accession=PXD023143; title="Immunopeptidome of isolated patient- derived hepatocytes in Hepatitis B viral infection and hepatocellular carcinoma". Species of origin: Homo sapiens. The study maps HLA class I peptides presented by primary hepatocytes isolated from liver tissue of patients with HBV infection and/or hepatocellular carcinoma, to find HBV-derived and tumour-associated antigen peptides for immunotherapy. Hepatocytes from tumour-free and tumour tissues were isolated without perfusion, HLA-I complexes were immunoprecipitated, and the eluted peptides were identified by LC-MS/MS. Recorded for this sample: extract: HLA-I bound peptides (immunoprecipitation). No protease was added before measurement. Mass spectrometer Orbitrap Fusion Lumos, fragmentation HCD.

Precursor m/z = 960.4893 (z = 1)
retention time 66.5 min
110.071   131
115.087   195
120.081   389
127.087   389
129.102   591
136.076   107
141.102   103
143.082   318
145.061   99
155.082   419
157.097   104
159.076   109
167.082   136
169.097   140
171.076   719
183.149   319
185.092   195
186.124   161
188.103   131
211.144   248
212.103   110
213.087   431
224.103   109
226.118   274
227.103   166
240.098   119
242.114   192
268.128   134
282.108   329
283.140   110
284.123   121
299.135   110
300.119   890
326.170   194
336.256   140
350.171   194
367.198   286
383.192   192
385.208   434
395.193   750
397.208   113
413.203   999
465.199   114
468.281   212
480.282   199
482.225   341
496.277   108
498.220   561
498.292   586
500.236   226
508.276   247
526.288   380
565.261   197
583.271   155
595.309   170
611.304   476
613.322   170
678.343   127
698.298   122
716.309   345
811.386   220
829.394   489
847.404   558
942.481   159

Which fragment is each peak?
b4	413.203
int PDS	300.119
b4-H2O	395.193
a5	498.292
y8	847.404
b8	829.394
a4	385.208
b5	526.288
int PDS-H2O	282.108
a2	183.149
b2	211.144
b5-H2O	508.276
int PDSLS	500.236
b8-H2O	811.386
b3	326.170
b6-H2O	595.309
b6	613.322
precursor-H2O	942.481

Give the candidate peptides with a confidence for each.
IPDSLSTDL
Estimated confidence: very high, 99%

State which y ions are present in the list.
y8.